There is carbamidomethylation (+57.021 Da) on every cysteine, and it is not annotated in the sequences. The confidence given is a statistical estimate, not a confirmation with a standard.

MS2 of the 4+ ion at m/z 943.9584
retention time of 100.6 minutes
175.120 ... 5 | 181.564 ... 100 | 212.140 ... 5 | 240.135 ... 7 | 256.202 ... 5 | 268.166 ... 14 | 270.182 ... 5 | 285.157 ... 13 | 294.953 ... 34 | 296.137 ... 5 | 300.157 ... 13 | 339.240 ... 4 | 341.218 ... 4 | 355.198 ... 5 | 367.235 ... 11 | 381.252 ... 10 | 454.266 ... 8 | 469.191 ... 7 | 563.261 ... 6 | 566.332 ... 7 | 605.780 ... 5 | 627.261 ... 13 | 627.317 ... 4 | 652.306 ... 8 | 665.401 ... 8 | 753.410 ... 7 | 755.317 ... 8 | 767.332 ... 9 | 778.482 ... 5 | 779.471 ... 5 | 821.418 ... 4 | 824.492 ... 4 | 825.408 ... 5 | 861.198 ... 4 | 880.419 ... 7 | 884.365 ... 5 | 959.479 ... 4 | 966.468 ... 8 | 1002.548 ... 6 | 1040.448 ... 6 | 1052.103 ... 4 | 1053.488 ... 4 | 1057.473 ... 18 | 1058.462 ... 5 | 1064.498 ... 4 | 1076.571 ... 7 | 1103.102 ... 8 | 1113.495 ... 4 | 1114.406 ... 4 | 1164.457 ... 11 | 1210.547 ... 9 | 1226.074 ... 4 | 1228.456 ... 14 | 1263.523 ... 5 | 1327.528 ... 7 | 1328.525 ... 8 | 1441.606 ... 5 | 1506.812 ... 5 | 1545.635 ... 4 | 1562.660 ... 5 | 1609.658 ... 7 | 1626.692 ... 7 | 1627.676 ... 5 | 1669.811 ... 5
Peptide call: GHTEAGVDLCK(+42.01)LSGLSPVAVIGELVNDDEQGTM(+15.99)M(+15.99)R - 90%
PTMs: acetylation on K11, oxidation on M33 and oxidation on M34
Molecular formula: C156H258N44O58S3
Theoretical neutral mass: 3771.7754 Da
Precursor mass error: +7.7 ppm
Backbone bonds with an ion: 16 of 34
From protein: 3,4-dihydroxy-2-butanone 4-phosphate synthase (RIB3, Q99258)
Taxon: Saccharomyces cerevisiae
Observed mass: 3771.804 Da
Peak annotations: 268.166 = PVA internal, 1228.456 = y10, 627.261 = y5, 300.157 = IGE internal, 1164.457 = y10-CH4SO, 367.235 = PVAV internal, 1210.547 = b11, 767.332 = b8, 652.306 = b7, 755.317 = y6, 1328.525 = y11 13C, 880.419 = b9, 1327.528 = y11, 469.191 = y3, 1626.692 = y14, 1609.658 = y14-NH3, 563.261 = y5-CH4SO, 1040.448 = b10, 270.182 = VAV internal, 355.198 = GLSP internal, 1263.523 = y11-CH4SO, 175.120 = y1, 296.137 = b3, 605.780 = b11 2+, 825.408 = b16-H2O 2+, 884.365 = y7, 1114.406 = y9, 341.218 = AVIG internal, 1053.488 = y19 2+, 959.479 = b19-NH3 2+

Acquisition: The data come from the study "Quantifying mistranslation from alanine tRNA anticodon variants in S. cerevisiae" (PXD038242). Organism: Saccharomyces cerevisiae. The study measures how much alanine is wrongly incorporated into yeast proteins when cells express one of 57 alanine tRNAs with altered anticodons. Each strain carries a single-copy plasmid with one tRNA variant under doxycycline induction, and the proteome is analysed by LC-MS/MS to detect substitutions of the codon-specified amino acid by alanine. The proteins were cleaved with trypsin. Spectra from Orbitrap Eclipse, fragmentation method HCD.